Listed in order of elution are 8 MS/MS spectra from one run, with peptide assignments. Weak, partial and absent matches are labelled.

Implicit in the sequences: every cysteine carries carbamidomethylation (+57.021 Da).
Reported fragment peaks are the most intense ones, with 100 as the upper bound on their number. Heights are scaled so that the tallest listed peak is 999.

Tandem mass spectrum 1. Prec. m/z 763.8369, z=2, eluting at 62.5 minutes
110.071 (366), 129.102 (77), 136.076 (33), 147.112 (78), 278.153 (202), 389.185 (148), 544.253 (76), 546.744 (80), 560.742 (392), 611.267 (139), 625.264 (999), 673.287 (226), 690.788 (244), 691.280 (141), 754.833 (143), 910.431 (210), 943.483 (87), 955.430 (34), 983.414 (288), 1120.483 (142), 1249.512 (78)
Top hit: TREGNDFYHEMK (probable)
Intensity explained: 84%; Residues the ladder does not order: T1-D6, F7-Y8
Peak annotations: imm(H) 110.07, y(1)-H2O 129.10, imm(Y) 136.08, y(1) 147.11, y(2) 278.15, y(3)-H2O 389.19, y(4) 544.25, b(9) 2+ 560.74, b(10) 2+ 625.26, b(6) 673.29, b(11) 2+ 690.79, precursor-H2O 2+ 754.83, a(8) 955.43, b(8) 983.41, b(9) 1120.48, b(10) 1249.51

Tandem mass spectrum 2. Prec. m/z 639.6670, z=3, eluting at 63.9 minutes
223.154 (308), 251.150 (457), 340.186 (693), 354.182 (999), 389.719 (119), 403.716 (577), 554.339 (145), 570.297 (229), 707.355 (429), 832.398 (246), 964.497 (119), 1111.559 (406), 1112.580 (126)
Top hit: DRLGQHVFGTNTHHLGK (probable)
Intensity explained: 73%; Residues the ladder does not order: D1-Q5, G9-T10, N11-K17
Peak annotations: HL-CO internal 223.15, HL internal 251.15, b(6) 2+ 354.18, b(7) 2+ 403.72, b(5) 570.30, b(6) 707.36, y(9) 964.50, b(10) 1111.56

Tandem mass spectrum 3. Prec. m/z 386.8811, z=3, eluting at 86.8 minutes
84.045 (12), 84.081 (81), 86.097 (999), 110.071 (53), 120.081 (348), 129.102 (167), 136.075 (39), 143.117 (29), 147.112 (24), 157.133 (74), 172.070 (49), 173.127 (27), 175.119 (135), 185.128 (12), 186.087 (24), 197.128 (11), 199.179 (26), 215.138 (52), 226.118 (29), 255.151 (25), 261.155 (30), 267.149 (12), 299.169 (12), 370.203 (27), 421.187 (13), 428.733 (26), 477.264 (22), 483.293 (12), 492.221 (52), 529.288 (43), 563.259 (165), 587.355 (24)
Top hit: LLANAIAACNK (confident)
Intensity explained: 64%; Residues the ladder does not order: L1-A5
Peak annotations: imm(K-NH3) 84.08, imm(L/I) 86.10, y(1)-H2O 129.10, y(1) 147.11, LA-CO internal 157.13, LA internal 185.13, AN internal 186.09, a(2) 199.18, y(2) 261.16, LAN internal 299.17, y(3) 421.19, b(5) 483.29, y(4) 492.22, y(5) 563.26

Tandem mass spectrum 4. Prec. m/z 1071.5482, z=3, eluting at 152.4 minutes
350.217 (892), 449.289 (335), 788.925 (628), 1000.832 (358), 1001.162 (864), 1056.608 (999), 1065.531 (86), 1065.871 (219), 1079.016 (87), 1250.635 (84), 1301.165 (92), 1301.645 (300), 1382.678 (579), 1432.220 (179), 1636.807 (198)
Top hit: VIHVYTHDSIGLGEDGPTHQPIEQLTSLR (possible)
Peak annotations: b(3) 350.22, b(4) 449.29, y(14) 2+ 788.93, y(27) 3+ 1000.83, y(27) 3+ isotope 1001.16, y(9) 1056.61, precursor-H2O 3+ 1065.53, precursor-NH3 3+ 1065.87, b(20) 2+ 1079.02, y(23) 2+ 1250.64, y(24) 2+ 1301.17, y(25) 2+ 1382.68, y(26) 2+ 1432.22, b(15) 1636.81

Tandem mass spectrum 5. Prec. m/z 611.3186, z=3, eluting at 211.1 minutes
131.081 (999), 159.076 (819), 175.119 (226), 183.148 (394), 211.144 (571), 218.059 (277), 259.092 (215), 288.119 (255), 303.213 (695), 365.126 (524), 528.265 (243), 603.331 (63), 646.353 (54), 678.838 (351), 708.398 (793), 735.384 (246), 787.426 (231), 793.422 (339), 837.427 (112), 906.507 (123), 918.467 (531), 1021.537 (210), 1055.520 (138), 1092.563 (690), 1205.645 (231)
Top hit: SAEEPLIADLFEVDKR (confident)
Intensity explained: 73%; Residues the ladder does not order: S1-A2, P5-L6, E12-D14
Peak annotations: a(2) 131.08, b(2) 159.08, y(1) 175.12, PL-CO internal 183.15, PL internal 211.14, EE internal 259.09, b(3) 288.12, y(2) 303.21, y(10) 2+ 603.33, y(5) 646.35, y(12) 2+ 708.40, y(6) 793.42, y(14) 2+ 837.43, y(7) 906.51, y(8) 1021.54, y(9) 1092.56, y(10) 1205.65

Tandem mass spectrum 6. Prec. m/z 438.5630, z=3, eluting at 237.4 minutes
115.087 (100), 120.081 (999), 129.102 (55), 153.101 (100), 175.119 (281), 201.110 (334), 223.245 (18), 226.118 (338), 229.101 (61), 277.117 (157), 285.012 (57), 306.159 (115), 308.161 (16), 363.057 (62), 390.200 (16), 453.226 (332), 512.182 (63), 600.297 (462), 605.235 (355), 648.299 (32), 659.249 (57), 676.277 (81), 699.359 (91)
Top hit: FELPQVFFMR (confident)
Intensity explained: 67%; Residues the ladder does not order: F1-E2, P4-Q5
Peak annotations: imm(F) 120.08, y(1) 175.12, PQ internal 226.12, b(2) 277.12, y(2) 306.16, b(3) 390.20, y(3) 453.23, y(4) 600.30, y(5) 699.36

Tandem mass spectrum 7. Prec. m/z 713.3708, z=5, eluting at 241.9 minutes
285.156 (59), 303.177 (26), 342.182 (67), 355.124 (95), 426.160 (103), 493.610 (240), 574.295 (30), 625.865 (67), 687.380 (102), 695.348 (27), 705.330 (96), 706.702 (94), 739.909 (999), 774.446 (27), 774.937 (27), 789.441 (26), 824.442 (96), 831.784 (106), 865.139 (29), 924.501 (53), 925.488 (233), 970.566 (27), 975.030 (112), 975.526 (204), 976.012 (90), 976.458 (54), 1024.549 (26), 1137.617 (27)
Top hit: GINIESIMQKEAEEQDGLVPMILVTHGVVEQR (probable)
Intensity explained: 62%; Residues the ladder does not order: G1-N3, I4-L18, P20-M21, G27-E30, Q31-R32
Peak annotations: b(3) 285.16, y(2) 303.18, PMI internal 342.18, y(13) 3+ 493.61, y(11) 2+ 625.87, y(6) 687.38, y(13) 2+ 739.91, y(14) 2+ 789.44, y(7) 824.44, y(8) 925.49, y(9) 1024.55

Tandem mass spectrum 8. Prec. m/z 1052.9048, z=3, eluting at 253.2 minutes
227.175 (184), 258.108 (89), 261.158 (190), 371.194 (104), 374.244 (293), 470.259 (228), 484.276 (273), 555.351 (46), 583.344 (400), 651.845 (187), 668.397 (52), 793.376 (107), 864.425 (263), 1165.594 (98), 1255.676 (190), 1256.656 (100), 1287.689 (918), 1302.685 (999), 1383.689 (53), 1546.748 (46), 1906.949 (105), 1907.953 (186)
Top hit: ILEQVPLDTLKPAQQVFASTLAAELAM[+15.9949]SR (probable)
Intensity explained: 64%; Residues the ladder does not order: E3-Q4, P6-K11, P12-V16, F17-A18, S19-L21, A23-R29
Peak annotations: b(2) 227.18, EQ internal 258.11, LEQ internal 371.19, LEQV internal 470.26, b(4) 484.28, a(5) 555.35, b(5) 583.34, PLDTLK internal 668.40, y(7) 793.38, y(8) 864.43, y(11) 1165.59, y(24)-CH4SO 2+ 1255.68, y(24) 2+ 1287.69, y(13) 1383.69, y(18) 1906.95, y(18) isotope 1907.95

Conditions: The biological material was derived from Pseudomonas putida KT2440. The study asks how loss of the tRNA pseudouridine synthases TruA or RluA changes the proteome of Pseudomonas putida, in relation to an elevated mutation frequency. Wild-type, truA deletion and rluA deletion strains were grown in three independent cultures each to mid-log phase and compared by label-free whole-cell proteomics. The sample: strain: PaW85 (KT2440 isogenic); material: whole cells; genotype: truA deletion; medium: M9 glucose + casamino acids; time: mid-log phase. The enzyme used for digestion was trypsin. Spectra from LTQ Orbitrap XL.